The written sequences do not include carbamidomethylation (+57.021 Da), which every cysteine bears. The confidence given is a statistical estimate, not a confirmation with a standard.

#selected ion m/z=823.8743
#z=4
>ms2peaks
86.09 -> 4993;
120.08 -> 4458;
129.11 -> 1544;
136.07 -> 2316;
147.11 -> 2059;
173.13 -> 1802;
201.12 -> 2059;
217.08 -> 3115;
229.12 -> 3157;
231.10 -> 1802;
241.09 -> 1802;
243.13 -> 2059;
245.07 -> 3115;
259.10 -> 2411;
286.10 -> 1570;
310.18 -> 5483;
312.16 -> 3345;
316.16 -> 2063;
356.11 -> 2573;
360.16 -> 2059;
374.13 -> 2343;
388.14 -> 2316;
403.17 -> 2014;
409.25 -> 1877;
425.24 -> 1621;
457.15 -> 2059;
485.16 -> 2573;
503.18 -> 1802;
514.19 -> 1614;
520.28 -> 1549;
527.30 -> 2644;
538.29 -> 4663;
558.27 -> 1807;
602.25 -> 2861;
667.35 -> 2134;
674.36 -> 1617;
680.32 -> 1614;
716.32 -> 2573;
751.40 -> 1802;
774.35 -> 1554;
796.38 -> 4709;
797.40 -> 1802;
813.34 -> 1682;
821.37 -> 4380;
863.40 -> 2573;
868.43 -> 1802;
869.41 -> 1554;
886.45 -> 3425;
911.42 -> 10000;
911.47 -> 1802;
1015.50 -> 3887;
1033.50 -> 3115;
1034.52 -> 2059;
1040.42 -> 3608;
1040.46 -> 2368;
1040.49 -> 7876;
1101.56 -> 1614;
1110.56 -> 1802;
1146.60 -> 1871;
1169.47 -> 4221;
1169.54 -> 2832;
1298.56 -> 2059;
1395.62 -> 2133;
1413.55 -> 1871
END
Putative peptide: GLLGDATEEFIESLDSTTDEEEDEEEVYK, probability 90%
Calculated mass: 3291.4202 Da
Precursor error: +14.5 ppm
Intensity explained: 36%
Bond coverage: 14 of 28
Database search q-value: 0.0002
Source protein: E3 ubiquitin-protein ligase UBR4 (UBR4, Q5T4S7)
Stretches of unproven order: G1-A6, T7-F10, E12-T18
Ion assignments:
y7	911.42
y2	310.18
L/I immonium	86.09
y6	796.38
y4	538.29
y9	1169.47
b10-H2O	1015.50
b10	1033.50
b6	527.30
y8	1040.46
Y immonium	136.07
y5	667.35
y1	147.11
y10	1298.56
y3	409.25
b11	1146.60
y11	1413.55
y4-H2O	520.28

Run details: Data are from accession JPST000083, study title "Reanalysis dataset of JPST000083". The sample was prepared from Homo sapiens. Conditions of this sample: strain: 414C2 induced pluripotent stem cell line; material: cells. Enzymatic digestion was performed using trypsin. Measurements were performed with TripleTOF 5600 as the instrument.